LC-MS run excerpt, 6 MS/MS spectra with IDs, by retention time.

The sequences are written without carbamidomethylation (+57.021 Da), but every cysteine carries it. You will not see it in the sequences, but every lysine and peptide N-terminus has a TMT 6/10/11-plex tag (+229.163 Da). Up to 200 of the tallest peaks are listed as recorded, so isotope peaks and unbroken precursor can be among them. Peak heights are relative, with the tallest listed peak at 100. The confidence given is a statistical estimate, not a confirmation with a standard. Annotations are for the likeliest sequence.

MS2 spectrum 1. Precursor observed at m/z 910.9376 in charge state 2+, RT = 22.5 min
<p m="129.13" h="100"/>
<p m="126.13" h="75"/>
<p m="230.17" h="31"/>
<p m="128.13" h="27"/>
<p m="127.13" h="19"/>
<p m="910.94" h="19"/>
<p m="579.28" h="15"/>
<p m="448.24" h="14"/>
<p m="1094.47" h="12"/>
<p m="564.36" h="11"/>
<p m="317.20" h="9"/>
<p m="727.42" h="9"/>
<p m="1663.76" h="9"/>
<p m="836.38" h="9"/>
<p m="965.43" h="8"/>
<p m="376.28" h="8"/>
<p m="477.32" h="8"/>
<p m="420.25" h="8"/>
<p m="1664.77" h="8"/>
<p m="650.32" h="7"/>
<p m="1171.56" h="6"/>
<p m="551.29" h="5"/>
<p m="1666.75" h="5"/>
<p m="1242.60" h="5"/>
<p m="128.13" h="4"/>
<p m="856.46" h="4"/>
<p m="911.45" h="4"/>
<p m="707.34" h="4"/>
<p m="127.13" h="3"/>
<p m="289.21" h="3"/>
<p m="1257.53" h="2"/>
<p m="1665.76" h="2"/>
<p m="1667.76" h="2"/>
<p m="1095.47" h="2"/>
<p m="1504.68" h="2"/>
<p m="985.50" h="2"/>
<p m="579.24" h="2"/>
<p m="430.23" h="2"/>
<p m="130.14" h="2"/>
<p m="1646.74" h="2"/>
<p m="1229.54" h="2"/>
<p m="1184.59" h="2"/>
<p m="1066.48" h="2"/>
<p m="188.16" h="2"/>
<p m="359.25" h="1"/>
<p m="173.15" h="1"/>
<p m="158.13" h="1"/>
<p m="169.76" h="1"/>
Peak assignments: 376.28 is y1 +K; 477.32 is y2 +T; 564.36 is y3 +S; 727.42 is y4 +Y; 856.46 is y5 +E; 985.50 is y6 +E; 1171.56 is y8 +GE; 1242.60 is y9 +A; 1504.68 is y11 +MM; 317.20 is b1 +S; 448.24 is b2 +M; 579.28 is b3 +M; 650.32 is b4 +A; 707.34 is b5 +G; 836.38 is b6 +E; 965.43 is b7 +E; 1094.47 is b8 +E; 1257.53 is b9 +Y; 359.25 is y1-NH3; 430.23 is b2-H2O; 289.21 is a1; 420.25 is a2; 551.29 is a3; 1066.48 is a8; 1229.54 is a9; 910.94 is precursor++; 230.17 is tag ion; 126.13 is reporter; 127.13 is reporter; 127.13 is reporter; 128.13 is reporter; 128.13 is reporter; 129.13 is reporter; 130.14 is reporter; 911.45 is precursor++ M+1; 1095.47 is b8 M+1
Candidate: SMMAGEEEYSTK
How sure: confident, 99%
Explained intensity: 92%
Bond coverage: 11 of 11
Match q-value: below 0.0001
Protein match: Tropomyosin 2 (beta) (tpm2, A0A0R4IAL5)
Organism: Danio rerio

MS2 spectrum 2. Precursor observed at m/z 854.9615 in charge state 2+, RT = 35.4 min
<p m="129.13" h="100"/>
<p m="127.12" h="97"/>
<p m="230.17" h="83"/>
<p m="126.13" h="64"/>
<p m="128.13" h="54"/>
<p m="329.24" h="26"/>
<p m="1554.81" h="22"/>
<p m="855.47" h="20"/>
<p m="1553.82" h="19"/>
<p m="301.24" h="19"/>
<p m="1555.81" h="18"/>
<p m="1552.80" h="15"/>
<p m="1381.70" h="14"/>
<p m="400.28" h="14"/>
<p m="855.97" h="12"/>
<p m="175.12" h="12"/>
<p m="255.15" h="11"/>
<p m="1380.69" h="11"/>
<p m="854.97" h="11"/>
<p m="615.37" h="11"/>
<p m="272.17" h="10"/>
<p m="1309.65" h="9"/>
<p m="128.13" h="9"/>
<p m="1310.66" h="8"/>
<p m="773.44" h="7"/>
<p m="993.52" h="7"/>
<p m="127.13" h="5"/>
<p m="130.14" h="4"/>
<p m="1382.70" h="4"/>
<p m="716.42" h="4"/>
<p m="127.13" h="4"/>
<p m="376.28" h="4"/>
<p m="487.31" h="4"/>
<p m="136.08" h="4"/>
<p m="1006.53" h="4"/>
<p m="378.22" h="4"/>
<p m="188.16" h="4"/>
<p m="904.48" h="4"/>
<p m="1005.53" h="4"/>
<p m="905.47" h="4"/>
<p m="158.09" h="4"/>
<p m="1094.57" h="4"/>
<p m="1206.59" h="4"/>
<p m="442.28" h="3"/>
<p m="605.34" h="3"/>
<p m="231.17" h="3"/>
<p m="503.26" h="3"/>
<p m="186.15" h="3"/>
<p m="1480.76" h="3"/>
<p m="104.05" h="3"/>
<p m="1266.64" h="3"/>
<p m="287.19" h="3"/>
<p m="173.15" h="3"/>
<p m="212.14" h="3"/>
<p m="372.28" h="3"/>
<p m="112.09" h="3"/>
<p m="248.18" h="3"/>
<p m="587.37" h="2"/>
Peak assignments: 175.12 is y1 +R; 272.17 is y2 +P; 442.28 is y4 +GL; 605.34 is y5 +Y; 993.52 is y9; 1094.57 is y10 +T; 1309.65 is y12 +SQ; 1380.69 is y13 +A; 329.24 is b1 +V; 400.28 is b2 +A; 487.31 is b3 +S; 615.37 is b4 +Q; 716.42 is b5 +T; 773.44 is b6 +G; 904.48 is b7 +M; 1005.53 is b8 +T; 158.09 is y1-NH3; 255.15 is y2-NH3; 301.24 is a1; 372.28 is a2; 587.37 is a4; 854.97 is precursor++; 104.05 is Imm-M; 112.09 is Imm-R-NH3; 136.08 is Imm-Y; 230.17 is tag ion; 126.13 is reporter; 127.12 is reporter; 127.13 is reporter; 127.13 is reporter; 128.13 is reporter; 128.13 is reporter; 129.13 is reporter; 130.14 is reporter; 231.17 is tag ion M+1; 855.47 is precursor++ M+1; 855.97 is precursor++ M+2; 905.47 is b7 M+1; 1006.53 is b8 M+1; 1310.66 is y12 M+1; 1381.70 is y13 M+1; 1382.70 is y13 M+2
Candidate: VASQTGMTVYGLPR
How sure: confident, 99%
Explained intensity: 86%
Bond coverage: 12 of 13
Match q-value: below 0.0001
Protein match: Calponin (cnn1b, A0A0R4IGU0)
Organism: Danio rerio

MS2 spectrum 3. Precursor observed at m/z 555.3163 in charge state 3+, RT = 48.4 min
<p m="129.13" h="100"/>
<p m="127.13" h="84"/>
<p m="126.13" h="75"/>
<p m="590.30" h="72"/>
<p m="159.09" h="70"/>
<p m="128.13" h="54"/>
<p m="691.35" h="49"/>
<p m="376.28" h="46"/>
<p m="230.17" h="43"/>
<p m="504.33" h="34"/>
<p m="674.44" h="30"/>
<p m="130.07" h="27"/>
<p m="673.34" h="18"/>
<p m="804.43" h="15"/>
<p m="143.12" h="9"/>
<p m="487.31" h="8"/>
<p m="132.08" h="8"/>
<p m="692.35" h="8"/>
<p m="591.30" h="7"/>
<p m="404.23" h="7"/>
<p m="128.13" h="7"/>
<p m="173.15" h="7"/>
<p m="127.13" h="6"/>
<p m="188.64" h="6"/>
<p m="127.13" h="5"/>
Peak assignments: 376.28 is y1 +K; 188.64 is y1++; 504.33 is y2 +Q; 674.44 is y4 +GI; 487.31 is y6++ +LW; 404.23 is b2 +SS; 590.30 is b4 +AD; 691.35 is b5 +T; 804.43 is b6 +L; 673.34 is b5-H2O; 159.09 is Imm-W; 230.17 is tag ion; 126.13 is reporter; 127.13 is reporter; 127.13 is reporter; 127.13 is reporter; 128.13 is reporter; 128.13 is reporter; 129.13 is reporter; 591.30 is b4 M+1; 692.35 is b5 M+1
Candidate: SSADTLWGIQK
How sure: confident, 99%
Explained intensity: 94%
Bond coverage: 7 of 10
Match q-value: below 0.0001
Protein match: L-lactate dehydrogenase B-A chain (ldhba, Q9PVK4)
Organism: Danio rerio

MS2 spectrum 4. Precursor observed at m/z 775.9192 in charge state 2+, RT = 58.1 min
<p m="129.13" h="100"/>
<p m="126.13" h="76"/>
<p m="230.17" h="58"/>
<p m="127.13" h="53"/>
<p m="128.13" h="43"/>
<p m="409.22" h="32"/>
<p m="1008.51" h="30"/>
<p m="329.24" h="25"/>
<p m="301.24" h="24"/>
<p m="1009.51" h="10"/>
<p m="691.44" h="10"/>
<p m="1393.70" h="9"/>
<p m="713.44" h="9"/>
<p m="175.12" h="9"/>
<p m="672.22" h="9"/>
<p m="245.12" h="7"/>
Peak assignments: 175.12 is y1 +R; 409.22 is y3 +FS; 1008.51 is y9; 329.24 is b1 +V; 713.44 is b5; 245.12 is y2-NH3; 301.24 is a1; 230.17 is tag ion; 126.13 is reporter; 127.13 is reporter; 128.13 is reporter; 129.13 is reporter; 1009.51 is y9 M+1
Candidate: VVDGLSINDFSR
How sure: probable, 90%
Explained intensity: 94%
Bond coverage: 5 of 11
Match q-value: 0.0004
Protein match: Malate dehydrogenase (mdh1aa, A0A8M1P861)
Organism: Danio rerio

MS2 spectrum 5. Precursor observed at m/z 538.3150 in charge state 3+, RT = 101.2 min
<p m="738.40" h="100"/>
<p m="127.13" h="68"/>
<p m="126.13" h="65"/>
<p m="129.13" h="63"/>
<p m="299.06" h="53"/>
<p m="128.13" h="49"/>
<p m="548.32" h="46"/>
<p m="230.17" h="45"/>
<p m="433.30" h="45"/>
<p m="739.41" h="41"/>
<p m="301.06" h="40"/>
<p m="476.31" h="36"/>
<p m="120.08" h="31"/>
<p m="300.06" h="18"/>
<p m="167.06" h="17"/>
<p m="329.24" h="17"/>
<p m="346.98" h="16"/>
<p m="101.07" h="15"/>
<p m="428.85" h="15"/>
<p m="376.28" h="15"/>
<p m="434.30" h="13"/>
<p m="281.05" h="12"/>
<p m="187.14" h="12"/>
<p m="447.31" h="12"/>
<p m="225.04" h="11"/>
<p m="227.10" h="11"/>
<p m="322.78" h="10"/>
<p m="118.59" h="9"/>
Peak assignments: 376.28 is y1 +K; 433.30 is y2 +G; 548.32 is y3 +D; 329.24 is b1 +V; 476.31 is b2 +F; 738.40 is b4 +FD; 120.08 is Imm-F; 230.17 is tag ion; 126.13 is reporter; 127.13 is reporter; 128.13 is reporter; 129.13 is reporter; 434.30 is y2 M+1; 739.41 is b4 M+1
Candidate: VFFDITIDGK
How sure: confident, 99%
Explained intensity: 72%
Bond coverage: 6 of 9
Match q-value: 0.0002
Protein match: Peptidyl-prolyl cis-trans isomerase (ppiab, Q6PC53)
Organism: Danio rerio

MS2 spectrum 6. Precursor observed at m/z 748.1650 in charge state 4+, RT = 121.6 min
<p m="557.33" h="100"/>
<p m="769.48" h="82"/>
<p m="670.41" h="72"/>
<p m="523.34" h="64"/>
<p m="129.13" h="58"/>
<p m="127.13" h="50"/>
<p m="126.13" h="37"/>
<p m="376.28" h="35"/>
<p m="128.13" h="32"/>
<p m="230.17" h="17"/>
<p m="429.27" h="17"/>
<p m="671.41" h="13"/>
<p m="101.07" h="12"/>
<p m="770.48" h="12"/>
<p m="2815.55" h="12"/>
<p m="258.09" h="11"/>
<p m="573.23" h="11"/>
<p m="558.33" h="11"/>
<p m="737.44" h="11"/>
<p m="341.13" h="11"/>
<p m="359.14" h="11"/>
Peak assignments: 376.28 is y1 +K; 523.34 is y2 +F; 737.44 is y4 +DV; 429.27 is b2 +AQ; 557.33 is b3 +Q; 670.41 is b4 +I; 769.48 is b5 +V; 258.09 is internal PC; 341.13 is internal PCT-H2O; 359.14 is internal PCT; 101.07 is Imm-Q; 230.17 is tag ion; 126.13 is reporter; 127.13 is reporter; 128.13 is reporter; 129.13 is reporter; 558.33 is b3 M+1; 671.41 is b4 M+1; 770.48 is b5 M+1
Candidate: AQQIVPCTVSQLLSAVQAEDVFK
How sure: probable, 90%
Explained intensity: 97%
Bond coverage: 7 of 22
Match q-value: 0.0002
Protein match: Replication factor A protein 2 (rpa2, Q504I6)
Organism: Danio rerio

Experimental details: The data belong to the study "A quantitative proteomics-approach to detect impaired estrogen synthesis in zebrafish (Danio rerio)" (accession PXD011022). The sample was taken from Danio rerio. Zebrafish were exposed for 21 days to the aromatase inhibitor fadrozole at 0, 0.1, 1 and 10 µg/L in a fish short-term reproduction assay to link aromatase inhibition with reproductive effects. Liver and gonad proteomes of each sex were quantified by TMT-6plex, with the dose groups and replicates pooled into one multiplexed run per tissue. The sample: material: testis; time: 21 days exposure. Proteins were subjected to digestion with trypsin. These spectra were measured on Q Exactive.